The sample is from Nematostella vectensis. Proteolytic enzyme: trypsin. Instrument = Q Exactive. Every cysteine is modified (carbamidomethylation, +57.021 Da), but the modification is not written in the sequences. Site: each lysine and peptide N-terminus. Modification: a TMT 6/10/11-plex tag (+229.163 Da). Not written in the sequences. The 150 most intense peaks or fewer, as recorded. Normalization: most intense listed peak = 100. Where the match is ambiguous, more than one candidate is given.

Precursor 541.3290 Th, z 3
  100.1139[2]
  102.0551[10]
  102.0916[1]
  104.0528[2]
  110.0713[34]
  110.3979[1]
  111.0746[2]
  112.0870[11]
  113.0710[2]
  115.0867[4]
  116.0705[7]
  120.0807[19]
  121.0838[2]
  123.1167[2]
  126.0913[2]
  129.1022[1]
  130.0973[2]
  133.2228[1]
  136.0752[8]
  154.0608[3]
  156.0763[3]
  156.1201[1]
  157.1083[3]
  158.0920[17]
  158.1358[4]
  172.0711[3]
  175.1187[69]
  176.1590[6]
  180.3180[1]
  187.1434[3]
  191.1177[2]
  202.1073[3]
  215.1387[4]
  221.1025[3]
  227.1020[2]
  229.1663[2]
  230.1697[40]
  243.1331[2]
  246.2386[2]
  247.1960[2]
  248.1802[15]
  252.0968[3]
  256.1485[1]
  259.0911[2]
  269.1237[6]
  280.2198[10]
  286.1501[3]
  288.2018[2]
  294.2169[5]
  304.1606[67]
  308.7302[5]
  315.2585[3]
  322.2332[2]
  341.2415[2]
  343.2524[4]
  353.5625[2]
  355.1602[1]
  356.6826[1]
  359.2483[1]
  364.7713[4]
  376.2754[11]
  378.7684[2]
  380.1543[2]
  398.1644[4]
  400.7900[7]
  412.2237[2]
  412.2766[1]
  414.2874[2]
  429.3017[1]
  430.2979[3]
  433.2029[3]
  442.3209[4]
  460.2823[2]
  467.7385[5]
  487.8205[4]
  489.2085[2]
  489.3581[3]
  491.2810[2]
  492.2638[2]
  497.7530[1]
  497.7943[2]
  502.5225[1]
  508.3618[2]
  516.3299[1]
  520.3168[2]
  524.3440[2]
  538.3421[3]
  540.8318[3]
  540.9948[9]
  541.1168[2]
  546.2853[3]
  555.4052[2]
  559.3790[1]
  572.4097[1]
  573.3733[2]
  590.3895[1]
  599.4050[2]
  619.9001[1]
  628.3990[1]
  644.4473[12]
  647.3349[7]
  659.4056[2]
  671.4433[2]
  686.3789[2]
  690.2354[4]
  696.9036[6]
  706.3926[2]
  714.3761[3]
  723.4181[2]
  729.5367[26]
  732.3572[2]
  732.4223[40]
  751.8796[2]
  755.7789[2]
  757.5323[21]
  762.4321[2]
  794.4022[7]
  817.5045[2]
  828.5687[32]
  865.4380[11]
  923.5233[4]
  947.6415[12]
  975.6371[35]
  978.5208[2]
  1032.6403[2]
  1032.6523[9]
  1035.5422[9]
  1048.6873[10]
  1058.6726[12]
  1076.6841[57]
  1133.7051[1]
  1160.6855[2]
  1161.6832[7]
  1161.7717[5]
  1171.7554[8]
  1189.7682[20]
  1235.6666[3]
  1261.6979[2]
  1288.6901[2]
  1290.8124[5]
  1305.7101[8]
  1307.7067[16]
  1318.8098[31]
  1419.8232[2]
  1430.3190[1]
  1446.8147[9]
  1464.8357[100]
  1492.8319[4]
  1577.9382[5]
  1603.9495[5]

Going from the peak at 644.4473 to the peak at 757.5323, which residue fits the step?
Gap of 113.0850 observed, consistent with residue mass 113.0841 for leucine or isoleucine (L/I).

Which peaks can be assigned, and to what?
102.0551	imm(E)
112.0870	imm(R-NH3)
120.0807	imm(F)
121.0838	imm(F) iso1
157.1083	y1-H2O
158.0920	y1-NH3
175.1187	y1
187.1434	int. TL-CO
215.1387	int. TL
230.1697	cleaved tag
243.1331	int. LE
259.0911	int. EE
286.1501	y2-H2O
294.2169	b1 2+
304.1606	y2
433.2029	y3
546.2853	y4
644.4473	b2
647.3349	y5
729.5367	a3
757.5323	b3
794.4022	y6
828.5687	b4
865.4380	y7
947.6415	a5
975.6371	b5
978.5208	y8
1035.5422	y9
1048.6873	a6
1058.6726	b6-H2O
1076.6841	b6
1161.7717	a7
1171.7554	b7-H2O
1189.7682	b7
1290.8124	a8
1318.8098	b8

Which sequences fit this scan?
KGLAFTLEER
Reliability: almost certain
Alternatives: none close

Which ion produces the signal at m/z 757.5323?
That peak, m/z 757.5323, is b3: the first 3 residues (KGL), charge 1+.

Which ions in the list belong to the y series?
y1, y2, y3, y4, y5, y6, y7, y8 and y9.